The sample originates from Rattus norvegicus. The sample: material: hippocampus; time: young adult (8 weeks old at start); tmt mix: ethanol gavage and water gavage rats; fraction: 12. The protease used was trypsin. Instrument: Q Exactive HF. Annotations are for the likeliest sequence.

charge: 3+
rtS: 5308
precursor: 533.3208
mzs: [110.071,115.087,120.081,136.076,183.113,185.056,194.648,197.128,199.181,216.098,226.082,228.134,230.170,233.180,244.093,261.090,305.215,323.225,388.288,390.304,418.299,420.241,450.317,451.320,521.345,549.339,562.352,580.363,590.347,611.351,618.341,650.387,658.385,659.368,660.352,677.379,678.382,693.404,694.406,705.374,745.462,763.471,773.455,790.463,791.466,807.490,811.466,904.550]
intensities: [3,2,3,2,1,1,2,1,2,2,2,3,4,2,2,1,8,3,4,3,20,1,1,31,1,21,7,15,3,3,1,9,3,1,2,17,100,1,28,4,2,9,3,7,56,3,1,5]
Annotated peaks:
- y1 +K[TMTpro], 451.320
- y2 +E, 580.363
- y3 +N, 694.406
- y4 +L, 807.490
- b1 +[TMTpro]-L, 418.299
- b2 +M, 549.339
- b3 +E, 678.382
- b4 +L, 791.466
- b5 +L, 904.550
- y2-H2O, 562.352
- y3-NH3, 677.379
- y4-NH3, 790.463
- b4-H2O, 773.455
- a1, 390.304
- a2, 521.345
- a3, 650.387
- a4, 763.471
- internal NE-CO, 216.098
- internal NE-H2O, 226.082
- internal LN, 228.134
- internal NE, 244.093
- internal ME, 261.090
- whole tag, 305.215
Candidate: [TMTpro]-LMELLNEK[TMTpro]
Probability: 0.99
Elemental formula: C59[13C]14H126N12[15N]4O20S
Precursor error: -0.0 ppm
Explained intensity: 87%
Observed mass: 1596.941 Da
Stretches of unproven order: none